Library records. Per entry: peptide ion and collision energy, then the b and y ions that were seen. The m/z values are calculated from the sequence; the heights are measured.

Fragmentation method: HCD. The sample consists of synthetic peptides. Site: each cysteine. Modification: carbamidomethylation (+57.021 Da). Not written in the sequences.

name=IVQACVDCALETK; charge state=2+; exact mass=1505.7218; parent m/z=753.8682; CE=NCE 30
mz & Intensity & Ion \\
147.113 & 11 & y1 \\
213.160 & 42 & b2 \\
248.160 & 29 & y2 \\
341.218 & 50 & b3 \\
377.203 & 19 & y3 \\
412.255 & 15 & b4 \\
490.287 & 15 & y4 \\
548.244 & 11 & y9^2 \\
561.324 & 13 & y5 \\
572.286 & 2 & b5 \\
647.792 & 11 & y11^2 \\
721.355 & 35 & y6 \\
836.382 & 76 & y7 \\
935.450 & 45 & y8 \\
1095.481 & 76 & y9 \\
1166.518 & 100 & y10 \\
1294.577 & 34 & y11 \\
1393.645 & 3 & y12 \\

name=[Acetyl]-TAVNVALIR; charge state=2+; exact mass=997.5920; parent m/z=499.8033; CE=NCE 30
mz & Intensity & Ion \\
175.119 & 13 & y1 \\
215.103 & 8 & b2 \\
288.203 & 7 & y2 \\
314.171 & 22 & b3 \\
343.221 & 1 & y6^2 \\
392.756 & 3 & y7^2 \\
401.287 & 15 & y3 \\
428.214 & 9 & b4 \\
428.274 & 1 & y8^2 \\
472.324 & 42 & y4 \\
527.282 & 9 & b5 \\
571.393 & 22 & y5 \\
598.320 & 3 & b6 \\
685.436 & 100 & y6 \\
784.504 & 14 & y7 \\
855.541 & 6 & y8 \\

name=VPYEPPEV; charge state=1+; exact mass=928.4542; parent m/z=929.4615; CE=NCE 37
mz & Intensity & Ion \\
197.128 & 17 & b2 \\
247.129 & 5 & y2 \\
344.182 & 71 & y3 \\
360.192 & 7 & b3 \\
441.234 & 100 & y4 \\
489.234 & 10 & b4 \\

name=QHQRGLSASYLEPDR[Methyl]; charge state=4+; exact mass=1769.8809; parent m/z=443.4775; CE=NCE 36
mz & Intensity & Ion \\
189.135 & 62 & y1 \\
201.111 & 17 & y3^2 \\
266.125 & 3 & b2 \\
304.162 & 19 & y2 \\
360.699 & 2 & b6^2 \\
401.214 & 100 & y3 \\
404.215 & 3 & b7^2 \\
439.733 & 8 & b8^2 \\
483.249 & 11 & b9^2 \\
530.257 & 24 & y4 \\
550.284 & 1 & b4 \\
564.781 & 1 & b10^2 \\
643.341 & 7 & y5 \\
878.459 & 3 & b8 \\
965.491 & 13 & b9 \\
1128.554 & 4 & b10 \\

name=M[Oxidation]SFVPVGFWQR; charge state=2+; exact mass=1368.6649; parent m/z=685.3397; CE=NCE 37
mz & Intensity & Ion \\
175.119 & 9 & y1 \\
235.075 & 50 & b2 \\
303.178 & 2 & y2 \\
382.143 & 47 & b3 \\
445.238 & 2 & y7^2 \\
481.212 & 1 & b4 \\
489.257 & 3 & y3 \\
636.325 & 1 & y4 \\
693.347 & 11 & y5 \\
792.415 & 5 & y6 \\
889.468 & 100 & y7 \\
988.536 & 14 & y8 \\
1135.605 & 6 & y9 \\
1222.637 & 3 & y10 \\

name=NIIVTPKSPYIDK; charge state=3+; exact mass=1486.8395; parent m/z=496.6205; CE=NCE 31
mz & Intensity & Ion \\
147.113 & 21 & y1 \\
228.134 & 38 & b2 \\
262.140 & 28 & y2 \\
318.174 & 13 & y5^2 \\
341.218 & 7 & b3 \\
361.690 & 5 & y6^2 \\
375.224 & 11 & y3 \\
425.737 & 7 & y7^2 \\
474.263 & 100 & y8^2 \\
524.787 & 99 & y9^2 \\
538.287 & 5 & y4 \\
574.322 & 45 & y10^2 \\
630.864 & 94 & y11^2 \\
635.340 & 24 & y5 \\
687.406 & 9 & y12^2 \\
722.372 & 24 & y6 \\
850.467 & 8 & y7 \\
947.520 & 42 & y8 \\
1048.567 & 16 & y9 \\
1147.636 & 3 & y10 \\

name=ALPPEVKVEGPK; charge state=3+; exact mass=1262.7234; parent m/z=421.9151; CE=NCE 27
mz & Intensity & Ion \\
147.113 & 2 & y1 \\
185.128 & 9 & b2 \\
244.166 & 1 & y2 \\
301.187 & 5 & y3 \\
378.734 & 1 & y7^2 \\
430.230 & 2 & y4 \\
491.782 & 33 & y9^2 \\
529.298 & 2 & y5 \\
540.308 & 100 & y10^2 \\
657.393 & 2 & y6 \\
756.461 & 3 & y7 \\
885.504 & 3 & y8 \\
982.557 & 7 & y9 \\

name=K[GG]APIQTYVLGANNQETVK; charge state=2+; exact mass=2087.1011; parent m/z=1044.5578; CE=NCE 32
mz & Intensity & Ion \\
147.113 & 8 & y1 \\
314.182 & 44 & b2 \\
347.229 & 13 & y3 \\
476.271 & 13 & y4 \\
524.319 & 12 & b4 \\
604.330 & 5 & y5 \\
652.378 & 11 & b5 \\
718.373 & 18 & y6 \\
832.416 & 29 & y7 \\
903.453 & 20 & y8 \\
916.489 & 6 & b7 \\
960.474 & 100 & y9 \\
1073.559 & 82 & y10 \\
1128.641 & 6 & b9 \\
1172.627 & 44 & y11 \\
1335.690 & 31 & y12 \\
1436.738 & 34 & y13 \\
1564.797 & 18 & y14 \\
1774.933 & 17 & y16 \\

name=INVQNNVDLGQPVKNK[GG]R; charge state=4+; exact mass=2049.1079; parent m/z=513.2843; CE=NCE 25
mz & Intensity & Ion \\
228.134 & 7 & b2 \\
327.203 & 4 & b3 \\
428.262 & 9 & y6^2 \\
455.261 & 4 & b4 \\
520.802 & 17 & y8^2 \\
569.304 & 4 & b5 \\
577.344 & 21 & y9^2 \\
634.857 & 100 & y10^2 \\
659.395 & 1 & y4 \\
683.347 & 16 & b6 \\
855.516 & 7 & y6 \\
897.442 & 1 & b8 \\

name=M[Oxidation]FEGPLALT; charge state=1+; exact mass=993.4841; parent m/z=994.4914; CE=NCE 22
mz & Intensity & Ion \\
295.111 & 3 & b2 \\
424.154 & 4 & b3 \\
481.175 & 4 & b4 \\
514.324 & 19 & y5 \\
571.345 & 27 & y6 \\
578.228 & 1 & b5 \\
691.312 & 24 & b6 \\
700.388 & 14 & y7 \\
762.349 & 79 & b7 \\
847.456 & 11 & y8 \\
875.433 & 100 & b8 \\

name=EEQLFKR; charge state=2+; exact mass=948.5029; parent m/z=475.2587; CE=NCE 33
mz & Intensity & Ion \\
175.119 & 100 & y1 \\
259.092 & 9 & b2 \\
303.214 & 30 & y2 \\
346.216 & 11 & y5^2 \\
387.151 & 10 & b3 \\
410.737 & 7 & y6^2 \\
450.282 & 78 & y3 \\
563.366 & 66 & y4 \\
691.425 & 51 & y5 \\
820.468 & 5 & y6 \\